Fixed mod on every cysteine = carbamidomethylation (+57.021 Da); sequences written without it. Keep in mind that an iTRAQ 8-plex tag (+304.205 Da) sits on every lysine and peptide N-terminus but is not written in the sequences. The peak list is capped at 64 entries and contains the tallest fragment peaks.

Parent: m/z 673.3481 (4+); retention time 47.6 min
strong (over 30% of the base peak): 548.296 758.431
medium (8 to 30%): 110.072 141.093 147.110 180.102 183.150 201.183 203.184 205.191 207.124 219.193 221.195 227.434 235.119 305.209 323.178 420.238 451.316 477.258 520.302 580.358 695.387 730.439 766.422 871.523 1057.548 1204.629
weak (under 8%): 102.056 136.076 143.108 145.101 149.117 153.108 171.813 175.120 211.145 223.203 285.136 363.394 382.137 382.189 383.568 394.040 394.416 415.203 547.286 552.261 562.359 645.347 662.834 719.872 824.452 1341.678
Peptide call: N[+0.9840]GAPIIM[+15.9949]SFPHFYQADEK
Conf.: probable
Other contenders: N[+0.9840]GAPIIMSFP[+15.9949]HFYQADEK, unlikely
Elemental formula: C109[13C]14H184N28[15N]2O35S
Calculated monoisotopic mass: 2689.3671 Da
Matched intensity: 65%
Backbone bonds with an ion: 13 of 17
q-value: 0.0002
Source protein: Scavenger receptor class B member 2 (SCARB2, A0A452EI55)
Protein's organism: Capra hircus
Measured neutral mass: 2689.363 Da
Marked peaks (top candidate): 102.056 [immonium E], 110.072 [immonium H], 136.076 [immonium Y], 183.150 [PI-CO internal], 207.124 [PH-CO internal], 211.145 [PI internal], 235.119 [PH internal], 305.209 [whole tag], 382.189 [FPH internal], 420.238 [b1], 451.316 [y1], 477.258 [b2], 520.302 [a3], 548.296 [b3], 580.358 [y2], 645.347 [b4], 662.834 [y8-NH3++], 695.387 [y3], 719.872 [y9++], 730.439 [a5], 758.431 [b5], 766.422 [y4], 871.523 [b6], 1057.548 [y6], 1341.678 [y8]

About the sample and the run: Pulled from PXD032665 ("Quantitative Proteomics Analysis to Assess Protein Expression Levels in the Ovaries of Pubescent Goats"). Sample source (organism): Capra hircus. Recorded for this sample: strain: Anhui white goat; material: ovary; itraq mix: prepubertal and pubertal ovaries. Enzyme: trypsin. Analysis was carried out on Q Exactive HF.